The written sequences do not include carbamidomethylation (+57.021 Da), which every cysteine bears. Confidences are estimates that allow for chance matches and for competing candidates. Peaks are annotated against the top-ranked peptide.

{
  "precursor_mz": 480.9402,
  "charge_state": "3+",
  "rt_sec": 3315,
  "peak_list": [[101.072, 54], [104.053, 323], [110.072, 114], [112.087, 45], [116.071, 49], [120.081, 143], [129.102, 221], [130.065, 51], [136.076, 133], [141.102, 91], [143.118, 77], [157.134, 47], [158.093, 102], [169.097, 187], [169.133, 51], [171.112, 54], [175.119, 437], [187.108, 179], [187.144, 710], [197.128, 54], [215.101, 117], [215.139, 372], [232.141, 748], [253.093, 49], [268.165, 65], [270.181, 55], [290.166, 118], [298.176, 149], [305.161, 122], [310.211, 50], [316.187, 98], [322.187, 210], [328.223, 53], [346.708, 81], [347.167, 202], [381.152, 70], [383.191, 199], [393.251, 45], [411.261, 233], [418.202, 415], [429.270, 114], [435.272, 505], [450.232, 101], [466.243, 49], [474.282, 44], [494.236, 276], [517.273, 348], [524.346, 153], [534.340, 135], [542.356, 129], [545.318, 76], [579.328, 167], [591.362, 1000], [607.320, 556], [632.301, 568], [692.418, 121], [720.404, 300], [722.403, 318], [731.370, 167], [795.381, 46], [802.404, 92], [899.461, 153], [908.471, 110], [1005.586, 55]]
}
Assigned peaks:
mz,ion
112.087,immonium R-NH3
141.102,int PA-CO
143.118,int AV-CO
158.093,y1-NH3
169.097,int PA
171.112,int AV
175.119,y1
187.108,int VD-CO
187.144,a2
197.128,b2-H2O
215.101,int VD
215.139,b2
232.141,y2
268.165,int PAV
298.176,b3-H2O
310.211,int LTL-H2O
316.187,b3
328.223,int LTL
347.167,y3
383.191,int PAVD
411.261,b4-H2O
418.202,y4
429.270,b4
450.232,y9^2
517.273,y5
524.346,b5-H2O
542.356,b5
632.301,y6
731.370,y7
802.404,y8
899.461,y9
Proposed sequence: TLTLLPAVDVADGR (0.99)
Modifications: none | Monoisotopic mass: 1439.7984 Da | Error: +0.3 ppm | Species: Frankia alni | Residues the ladder does not order: T1-L2

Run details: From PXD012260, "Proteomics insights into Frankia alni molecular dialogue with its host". Derived from Frankia alni ACN14a. Sample conditions: strain: ACN14a. Proteolysis was carried out with trypsin. Note that the instrument was Q Exactive.